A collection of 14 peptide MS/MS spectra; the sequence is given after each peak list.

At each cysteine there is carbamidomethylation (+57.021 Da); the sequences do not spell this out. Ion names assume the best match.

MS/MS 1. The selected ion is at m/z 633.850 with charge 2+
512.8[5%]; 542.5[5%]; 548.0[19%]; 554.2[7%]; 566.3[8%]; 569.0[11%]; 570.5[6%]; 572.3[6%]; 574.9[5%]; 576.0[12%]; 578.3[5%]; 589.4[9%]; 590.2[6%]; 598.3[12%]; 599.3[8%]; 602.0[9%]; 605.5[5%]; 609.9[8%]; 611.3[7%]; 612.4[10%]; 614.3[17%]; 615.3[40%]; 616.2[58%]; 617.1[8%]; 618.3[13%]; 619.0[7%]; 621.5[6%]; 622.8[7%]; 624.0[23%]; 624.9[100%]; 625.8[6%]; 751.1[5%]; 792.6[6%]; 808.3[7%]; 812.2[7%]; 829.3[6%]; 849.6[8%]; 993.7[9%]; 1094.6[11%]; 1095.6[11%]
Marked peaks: y7 849.6, y9 +SG 993.7, y10 +T 1094.6, y10++ 548.0, b7 618.3, parent-H2O++ 624.9
Peptide matches:
1) TATSGSLEFLIK 0.90
Monoisotopic mass: 1265.6867 Da
Bonds covered: 4 of 11
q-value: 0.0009
Measured neutral mass: 1265.685 Da
Stretches of unproven order: T1-A2, S4-G5, S6-L7, E8-K12

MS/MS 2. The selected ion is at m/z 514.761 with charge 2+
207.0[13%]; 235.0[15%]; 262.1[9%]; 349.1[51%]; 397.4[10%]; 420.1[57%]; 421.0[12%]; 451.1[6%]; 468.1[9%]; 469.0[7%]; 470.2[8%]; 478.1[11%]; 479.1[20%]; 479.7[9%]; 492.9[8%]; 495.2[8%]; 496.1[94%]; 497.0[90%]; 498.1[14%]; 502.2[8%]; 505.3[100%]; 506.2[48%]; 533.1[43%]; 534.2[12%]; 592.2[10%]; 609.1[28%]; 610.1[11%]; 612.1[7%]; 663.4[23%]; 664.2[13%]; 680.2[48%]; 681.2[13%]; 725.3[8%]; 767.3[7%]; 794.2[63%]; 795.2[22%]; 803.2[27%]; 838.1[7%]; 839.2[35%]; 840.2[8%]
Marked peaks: y2 +SR 262.1, y4 +AS 420.1, y5 +L 533.1, y7 +NF 794.2, b2 +AY 235.0, b4 +NF 496.1, b5 +L 609.1, b7 +AS 767.3, b4-H2O 478.1, b5-NH3 592.2, a2 207.0, a4 468.1, y3 or b3 349.1, b4-NH3 or y8++ 479.1, y6 or b6 680.2, parent-H2O++ 505.3, y4 13C 421.0, y5 13C 534.2, b5 13C 610.1, y7 13C 795.2
Peptide matches:
1) AYNFLASSR 0.99
Monoisotopic mass: 1027.5087 Da
Bonds covered: 4 of 8
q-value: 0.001
Measured neutral mass: 1027.507 Da
Stretches of unproven order: A1-Y2, N3-F4, A6-S7, S8-R9

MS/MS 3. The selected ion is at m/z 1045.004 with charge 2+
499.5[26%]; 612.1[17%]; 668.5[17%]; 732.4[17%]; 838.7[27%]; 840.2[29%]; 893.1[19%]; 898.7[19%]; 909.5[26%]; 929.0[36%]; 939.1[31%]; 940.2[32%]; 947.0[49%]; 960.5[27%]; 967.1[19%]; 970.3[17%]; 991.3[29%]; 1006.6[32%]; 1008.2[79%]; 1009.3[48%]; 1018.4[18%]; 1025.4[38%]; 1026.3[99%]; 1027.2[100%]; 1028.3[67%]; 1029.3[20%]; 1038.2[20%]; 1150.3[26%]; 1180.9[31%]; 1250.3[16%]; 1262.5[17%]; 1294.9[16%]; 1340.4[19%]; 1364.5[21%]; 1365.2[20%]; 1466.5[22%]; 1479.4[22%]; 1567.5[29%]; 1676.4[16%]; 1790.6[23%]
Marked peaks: y8 840.2, y9 +V 939.1, y10 +V 1038.2, y12 +YY 1364.5, y13 +D 1479.4, y15++ +PV 838.7, y16 +D 1790.6, b11 1150.3
Peptide matches:
1) GIAGDPVDYYVVGDFFAAGR 0.90
Monoisotopic mass: 2087.9953 Da
Bonds covered: 7 of 19
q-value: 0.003
Measured neutral mass: 2087.993 Da
Stretches of unproven order: G1-G4, P6-V7, G13-R20

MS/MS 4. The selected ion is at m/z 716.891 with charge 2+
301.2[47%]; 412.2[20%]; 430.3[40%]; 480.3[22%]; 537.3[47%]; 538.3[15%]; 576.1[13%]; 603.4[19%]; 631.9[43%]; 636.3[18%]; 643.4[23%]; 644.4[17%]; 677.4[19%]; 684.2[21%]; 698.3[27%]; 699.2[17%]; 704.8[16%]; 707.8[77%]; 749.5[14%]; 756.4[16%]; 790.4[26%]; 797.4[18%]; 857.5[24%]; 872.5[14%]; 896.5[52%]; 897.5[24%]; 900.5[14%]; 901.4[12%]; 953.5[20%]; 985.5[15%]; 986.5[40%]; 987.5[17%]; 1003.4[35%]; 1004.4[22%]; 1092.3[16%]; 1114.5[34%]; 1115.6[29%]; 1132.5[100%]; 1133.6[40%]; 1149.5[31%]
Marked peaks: y3 +PGK 301.2, y4 +E 430.3, y6 +NV 643.4, y7 +I 756.4, y8 +T 857.5, y9 +E 986.5, y10 +Y 1149.5, y11++ +L 631.9, b6 677.4, b7 +I 790.4, b9 +NV 1003.4, b10 +E 1132.5, y4-H2O 412.2, b9-H2O 985.5, b10-H2O 1114.5, parent-H2O++ 707.8, y9 13C 987.5, b9 13C 1004.4, b10-H2O 13C 1115.6, b10 13C 1133.6
Peptide matches:
1) GILYETINVEPGK 0.99
Monoisotopic mass: 1431.7609 Da
Bonds covered: 8 of 12
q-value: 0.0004
Measured neutral mass: 1431.767 Da
Stretches of unproven order: G1-I2, N8-V9, P11-K13

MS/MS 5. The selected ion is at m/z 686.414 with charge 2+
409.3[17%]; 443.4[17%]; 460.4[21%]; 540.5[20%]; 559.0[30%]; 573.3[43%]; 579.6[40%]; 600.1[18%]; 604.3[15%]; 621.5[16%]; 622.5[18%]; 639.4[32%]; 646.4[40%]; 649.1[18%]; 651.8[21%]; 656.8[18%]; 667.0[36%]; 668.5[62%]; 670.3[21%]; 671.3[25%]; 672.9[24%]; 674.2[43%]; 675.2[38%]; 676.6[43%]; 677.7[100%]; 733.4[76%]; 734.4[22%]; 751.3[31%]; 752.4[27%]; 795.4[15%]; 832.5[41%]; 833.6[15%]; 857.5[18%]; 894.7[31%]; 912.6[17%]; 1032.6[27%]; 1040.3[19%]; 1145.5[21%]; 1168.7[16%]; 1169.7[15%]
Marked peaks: y4 460.4, y6 +SV 646.4, y7 +S 733.4, y8 +V 832.5, y10 +SL 1032.6, y11 +L 1145.5, y11++ 573.3, b5 540.5, b6 +V 639.4, b9 +SSV 912.6, b11 +QQ 1168.7, y4-NH3 443.4, b4-H2O 409.3, b6-H2O 621.5, b8-H2O 795.4, b9-H2O 894.7, parent-H2O++ 677.7, y7 13C 734.4, y8 13C 833.6
Peptide matches:
1) LILSLVSSVQQGK 0.99
Monoisotopic mass: 1370.8133 Da
Bonds covered: 7 of 12
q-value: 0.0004
Measured neutral mass: 1370.813 Da
Stretches of unproven order: S4-L5, S8-V9, G12-K13

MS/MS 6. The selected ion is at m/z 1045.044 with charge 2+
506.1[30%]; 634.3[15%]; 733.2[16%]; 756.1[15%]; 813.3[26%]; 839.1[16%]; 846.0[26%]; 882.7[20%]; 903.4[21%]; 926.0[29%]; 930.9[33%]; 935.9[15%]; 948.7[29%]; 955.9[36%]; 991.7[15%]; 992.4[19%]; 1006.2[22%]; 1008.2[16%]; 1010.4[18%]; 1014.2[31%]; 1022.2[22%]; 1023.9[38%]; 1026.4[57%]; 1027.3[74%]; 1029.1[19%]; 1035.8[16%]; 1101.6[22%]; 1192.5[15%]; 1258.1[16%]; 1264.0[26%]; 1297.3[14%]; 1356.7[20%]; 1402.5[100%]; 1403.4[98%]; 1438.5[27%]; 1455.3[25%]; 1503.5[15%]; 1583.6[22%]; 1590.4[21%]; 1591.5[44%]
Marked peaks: y4 506.1, y5 +Q 634.3, y6 +V 733.2, y7 +L 846.0, y13 1402.5, y14 +T 1503.5, y15 +S 1590.4, b14 1356.7, b15 +V 1455.3, b16 +Q 1583.6, y18-H2O++ 935.9, y19-H2O++ 992.4, b15-NH3 1438.5, a8 756.1, parent-H2O++ 1035.8, y13 13C 1403.4
Peptide matches:
1) SIAQVSTPDGSSLLVQPFDK 0.90
Monoisotopic mass: 2088.0739 Da
Bonds covered: 7 of 19
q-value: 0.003
Measured neutral mass: 2088.073 Da
Stretches of unproven order: S1-V5, P8-L13, P17-K20

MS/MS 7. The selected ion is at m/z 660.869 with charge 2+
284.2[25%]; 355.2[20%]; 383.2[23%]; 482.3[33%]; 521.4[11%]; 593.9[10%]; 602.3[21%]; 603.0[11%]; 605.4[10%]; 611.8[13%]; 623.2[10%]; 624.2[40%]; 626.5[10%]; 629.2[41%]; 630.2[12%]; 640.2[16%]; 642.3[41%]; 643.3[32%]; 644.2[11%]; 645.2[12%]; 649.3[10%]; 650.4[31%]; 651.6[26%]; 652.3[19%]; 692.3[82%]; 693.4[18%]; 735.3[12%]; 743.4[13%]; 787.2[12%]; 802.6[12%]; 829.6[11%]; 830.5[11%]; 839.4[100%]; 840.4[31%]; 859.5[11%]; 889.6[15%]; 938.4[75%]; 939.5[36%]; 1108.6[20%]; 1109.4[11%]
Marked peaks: y6 692.3, y7 +F 839.4, y8 +V 938.4, y10 +AV 1108.6, b3 +LVA 284.2, b4 +V 383.2, b5 +V 482.3, b6 +F 629.2, a4 355.2, b6 13C 630.2, y6 13C 693.4, y7 13C 840.4, y8 13C 939.5
Peptide matches:
1) LVAVVFPSFGER 0.90
Monoisotopic mass: 1319.7238 Da
Bonds covered: 5 of 11
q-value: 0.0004
Measured neutral mass: 1319.723 Da
Stretches of unproven order: L1-V2, P7-R12

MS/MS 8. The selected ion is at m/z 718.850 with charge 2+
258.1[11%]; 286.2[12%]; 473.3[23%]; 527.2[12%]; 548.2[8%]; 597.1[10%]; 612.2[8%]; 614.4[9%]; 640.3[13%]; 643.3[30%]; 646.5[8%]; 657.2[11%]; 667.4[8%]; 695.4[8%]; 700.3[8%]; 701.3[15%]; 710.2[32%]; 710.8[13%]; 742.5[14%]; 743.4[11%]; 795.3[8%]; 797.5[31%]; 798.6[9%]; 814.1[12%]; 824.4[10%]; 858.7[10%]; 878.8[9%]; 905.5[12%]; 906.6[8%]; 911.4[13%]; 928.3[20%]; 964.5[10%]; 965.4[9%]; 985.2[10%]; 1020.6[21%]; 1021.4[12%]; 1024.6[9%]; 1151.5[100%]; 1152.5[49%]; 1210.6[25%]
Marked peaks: y3 +YYK 473.3, y5 +GI 643.3, y6 +V 742.5, y7 +Y 905.5, y8 +D 1020.6, y9 +M 1151.5, b2 +WV 286.2, b5 +MDY 695.4, b8 +VGI 964.5, a2 258.1, a5 667.4, parent-H2O++ 710.2, y7 13C 906.6, y8 13C 1021.4, y9 13C 1152.5
Peptide matches:
1) WVMDYVGIYYK 0.99
Monoisotopic mass: 1435.6846 Da
Bonds covered: 6 of 10
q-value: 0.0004
Measured neutral mass: 1435.685 Da
Stretches of unproven order: W1-V2, G7-I8, Y9-K11

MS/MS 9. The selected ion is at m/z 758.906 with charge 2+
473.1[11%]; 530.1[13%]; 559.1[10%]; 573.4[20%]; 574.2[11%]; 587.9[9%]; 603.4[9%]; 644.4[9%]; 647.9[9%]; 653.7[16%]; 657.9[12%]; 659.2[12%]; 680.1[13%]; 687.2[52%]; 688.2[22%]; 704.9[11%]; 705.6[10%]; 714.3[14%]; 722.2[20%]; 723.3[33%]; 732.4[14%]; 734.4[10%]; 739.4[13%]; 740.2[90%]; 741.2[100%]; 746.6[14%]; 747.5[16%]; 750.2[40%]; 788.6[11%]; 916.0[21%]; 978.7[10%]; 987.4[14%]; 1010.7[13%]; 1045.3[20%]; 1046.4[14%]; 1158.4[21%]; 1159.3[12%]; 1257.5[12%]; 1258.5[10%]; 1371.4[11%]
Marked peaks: y5 473.1, y6 +G 530.1, y8 +AI 714.3, y11 +EDS 1045.3, y12 +I 1158.4, y13 +V 1257.5, b9 987.4, y11 13C 1046.4, y12 13C 1159.3, y13 13C 1258.5
Peptide matches:
1) CVVIEDSAIGLAAAK 0.90
Monoisotopic mass: 1515.7967 Da
Bonds covered: 6 of 14
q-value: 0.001
Measured neutral mass: 1515.797 Da
Stretches of unproven order: C1-V2, E5-S7, A8-I9, L11-K15

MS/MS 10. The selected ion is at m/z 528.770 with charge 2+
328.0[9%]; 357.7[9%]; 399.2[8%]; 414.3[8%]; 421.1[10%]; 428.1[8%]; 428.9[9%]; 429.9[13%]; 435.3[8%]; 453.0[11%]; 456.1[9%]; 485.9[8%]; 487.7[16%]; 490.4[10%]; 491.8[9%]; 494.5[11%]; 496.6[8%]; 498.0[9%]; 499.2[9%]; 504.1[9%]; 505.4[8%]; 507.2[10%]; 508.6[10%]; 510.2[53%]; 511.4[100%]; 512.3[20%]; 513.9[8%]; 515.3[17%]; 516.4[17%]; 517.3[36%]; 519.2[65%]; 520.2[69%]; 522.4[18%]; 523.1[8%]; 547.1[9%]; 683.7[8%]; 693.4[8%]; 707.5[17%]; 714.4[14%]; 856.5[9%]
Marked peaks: y7 693.4, y8 +Y 856.5, y8++ 428.9, b4 421.1, b5-H2O 490.4, parent-H2O++ 520.2
Peptide matches:
1) SLYGSTVSSR 0.90
Monoisotopic mass: 1055.5247 Da
Bonds covered: 3 of 9
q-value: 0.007
Measured neutral mass: 1055.525 Da
Stretches of unproven order: S1-L2, S5-R10

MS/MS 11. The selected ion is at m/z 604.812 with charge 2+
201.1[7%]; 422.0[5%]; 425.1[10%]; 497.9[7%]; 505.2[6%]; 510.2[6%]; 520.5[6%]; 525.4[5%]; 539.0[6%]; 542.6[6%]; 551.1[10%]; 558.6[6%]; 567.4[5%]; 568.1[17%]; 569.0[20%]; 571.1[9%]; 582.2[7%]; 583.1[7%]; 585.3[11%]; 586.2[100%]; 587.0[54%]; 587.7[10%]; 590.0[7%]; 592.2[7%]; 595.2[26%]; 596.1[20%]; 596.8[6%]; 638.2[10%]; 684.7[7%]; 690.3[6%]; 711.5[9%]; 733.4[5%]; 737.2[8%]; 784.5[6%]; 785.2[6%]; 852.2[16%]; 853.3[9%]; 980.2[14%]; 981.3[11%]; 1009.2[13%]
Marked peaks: y5 638.2, y6 +V 737.2, y7 +D 852.2, b6 571.1, b8 +TI 785.2, a2 201.1, y7 13C 853.3
Peptide matches:
1) DLGADVTINYK 0.99
Monoisotopic mass: 1207.6085 Da
Bonds covered: 4 of 10
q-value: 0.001
Measured neutral mass: 1207.609 Da
Stretches of unproven order: D1-A4, T7-I8, N9-K11

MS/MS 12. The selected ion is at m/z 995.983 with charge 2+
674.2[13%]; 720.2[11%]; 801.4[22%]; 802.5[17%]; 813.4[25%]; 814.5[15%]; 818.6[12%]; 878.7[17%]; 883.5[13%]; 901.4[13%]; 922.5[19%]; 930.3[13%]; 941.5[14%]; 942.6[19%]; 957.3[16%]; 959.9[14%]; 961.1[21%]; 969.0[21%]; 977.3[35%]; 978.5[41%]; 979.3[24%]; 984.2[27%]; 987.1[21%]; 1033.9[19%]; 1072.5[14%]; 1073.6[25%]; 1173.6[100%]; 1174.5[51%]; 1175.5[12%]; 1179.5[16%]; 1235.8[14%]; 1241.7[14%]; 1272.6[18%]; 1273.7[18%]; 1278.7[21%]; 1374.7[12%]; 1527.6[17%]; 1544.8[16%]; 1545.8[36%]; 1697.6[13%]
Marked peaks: y7 813.4, y8 +Q 941.5, y9 +M 1072.5, y10 +T 1173.6, y11 +V 1272.6, y14 +GNT 1544.8, y17++ +ADI 922.5, b14 1527.6, b16 +GL 1697.6, b8-NH3 801.4, b9-H2O 901.4, parent-H2O++ 987.1, y7 13C 814.5, y10 13C 1174.5, y11 13C 1273.7
Peptide matches:
1) FADIGNTVTMQYEGGLFK 0.99
Monoisotopic mass: 1989.9506 Da
Bonds covered: 9 of 17
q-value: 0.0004
Measured neutral mass: 1989.951 Da
Stretches of unproven order: A2-I4, G5-T7, Y12-G14, G15-L16, F17-K18

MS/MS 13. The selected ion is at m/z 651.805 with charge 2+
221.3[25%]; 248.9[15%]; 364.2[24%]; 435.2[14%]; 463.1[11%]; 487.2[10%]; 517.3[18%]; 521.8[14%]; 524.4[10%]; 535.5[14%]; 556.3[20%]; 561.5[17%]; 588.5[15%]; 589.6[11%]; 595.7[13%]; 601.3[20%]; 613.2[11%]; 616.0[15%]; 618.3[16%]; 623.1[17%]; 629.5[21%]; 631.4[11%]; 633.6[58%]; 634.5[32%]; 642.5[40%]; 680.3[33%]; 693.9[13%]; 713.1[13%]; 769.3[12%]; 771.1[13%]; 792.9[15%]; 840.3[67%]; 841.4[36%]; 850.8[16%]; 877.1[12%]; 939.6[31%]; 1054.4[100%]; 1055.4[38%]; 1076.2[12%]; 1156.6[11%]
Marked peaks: y4 517.3, y5 +Y 680.3, y6 +C 840.3, y7 +V 939.6, y8 +D 1054.4, y9++ +F 601.3, b2 +TF 248.9, b3 +D 364.2, b4 +V 463.1, b5 +C 623.1, b9 1156.6, a4 435.2, parent-H2O++ 642.5, y6 13C 841.4, y8 13C 1055.4
Peptide matches:
1) TFDVCYEQLK 0.99
Monoisotopic mass: 1301.5962 Da
Bonds covered: 7 of 9
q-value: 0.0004
Measured neutral mass: 1301.595 Da
Stretches of unproven order: E7-L9

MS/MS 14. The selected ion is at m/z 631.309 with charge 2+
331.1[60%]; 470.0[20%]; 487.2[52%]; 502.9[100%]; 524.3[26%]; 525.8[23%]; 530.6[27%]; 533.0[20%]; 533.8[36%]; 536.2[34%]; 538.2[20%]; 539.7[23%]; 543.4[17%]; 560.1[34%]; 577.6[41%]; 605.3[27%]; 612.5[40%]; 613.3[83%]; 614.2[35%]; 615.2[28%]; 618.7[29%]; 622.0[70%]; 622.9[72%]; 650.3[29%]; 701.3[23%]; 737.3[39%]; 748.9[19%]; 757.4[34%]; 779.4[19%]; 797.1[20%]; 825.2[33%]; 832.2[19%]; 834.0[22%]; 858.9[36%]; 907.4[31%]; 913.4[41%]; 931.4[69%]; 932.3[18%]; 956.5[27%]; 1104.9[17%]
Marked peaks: y3 +PSK 331.1, y5 +FV 577.6, y8 +SYE 956.5, b7 832.2, b8 +V 931.4, y9-H2O++ 543.4, b5-H2O 538.2, b8-H2O 913.4, parent-H2O++ 622.0, b8 13C 932.3
Peptide matches:
1) ASFSYEFVPSK 0.90
Monoisotopic mass: 1260.6027 Da
Bonds covered: 4 of 10
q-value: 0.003
Measured neutral mass: 1260.603 Da
Stretches of unproven order: A1-F3, S4-E6, P9-K11

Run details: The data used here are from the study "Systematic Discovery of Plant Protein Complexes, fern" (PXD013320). Sample: Ceratopteris richardii. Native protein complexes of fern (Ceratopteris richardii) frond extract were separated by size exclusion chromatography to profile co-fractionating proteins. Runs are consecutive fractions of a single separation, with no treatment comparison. The digest was prepared with trypsin. The instrument in this experiment was Orbitrap Fusion. Fragments were measured at unit resolution, so match them within 0.5 m/z.